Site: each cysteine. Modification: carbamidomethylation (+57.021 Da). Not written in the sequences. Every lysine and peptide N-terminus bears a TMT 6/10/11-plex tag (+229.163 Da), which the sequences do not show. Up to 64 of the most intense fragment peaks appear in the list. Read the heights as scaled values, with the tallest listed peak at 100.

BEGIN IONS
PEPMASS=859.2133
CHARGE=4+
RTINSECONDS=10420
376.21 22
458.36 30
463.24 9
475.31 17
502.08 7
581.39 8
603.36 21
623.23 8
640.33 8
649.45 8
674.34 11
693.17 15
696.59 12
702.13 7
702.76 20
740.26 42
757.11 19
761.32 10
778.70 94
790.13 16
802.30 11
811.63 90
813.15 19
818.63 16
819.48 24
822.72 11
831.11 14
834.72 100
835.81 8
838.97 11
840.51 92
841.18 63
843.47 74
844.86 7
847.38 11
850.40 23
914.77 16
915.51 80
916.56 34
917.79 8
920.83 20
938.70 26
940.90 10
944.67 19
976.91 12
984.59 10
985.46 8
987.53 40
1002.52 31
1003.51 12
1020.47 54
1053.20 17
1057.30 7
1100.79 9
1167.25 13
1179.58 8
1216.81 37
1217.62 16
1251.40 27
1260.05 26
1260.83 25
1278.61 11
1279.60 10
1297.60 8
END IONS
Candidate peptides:
  M(ox)FAAFPTTKTYFSHIDVSPGSAQVK, high
Mods: oxidation on M1; Monoisotopic mass: 3432.8360 Da; Error: -3.5 ppm; Matched intensity: 49%; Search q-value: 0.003; Observed mass: 3432.824 Da; Order not fixed by the main ion series: M1-F12, S13-H14, P19-G20
Identified fragments:
- 778.70: b16+++
- 840.51: b18+++
- 811.63: b17+++
- 915.51: y7
- 740.26: b15+++
- 987.53: b23+++
- 1216.81: b17++
- 916.56: y7 13C
- 1002.52: y8
- 458.36: y7++ or y2-NH3
- 1260.05: b18++
- 376.21: y1
- 603.36: y3
- 1053.20: b14++
- 475.31: y2
- 1167.25: b16++
- 1003.51: y8 13C
- 674.34: y4
- 940.90: b12++
- 761.32: y5
- 984.59: b13++ or y8-H2O
- 1100.79: b15-H2O++
- 502.08: y8++

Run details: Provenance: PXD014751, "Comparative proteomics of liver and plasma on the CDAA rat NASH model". Origin (species): Rattus norvegicus. Sample details: strain: Han Wistar (RjHan:WI); time: 12 weeks on diet; diet: CDAA and CSAA animals mixed in one TMT plex. Enzyme used for proteolysis: trypsin. Instrument = Orbitrap Fusion Lumos; fragmentation = CID. The fragment scans are low resolution (about ±0.5 m/z).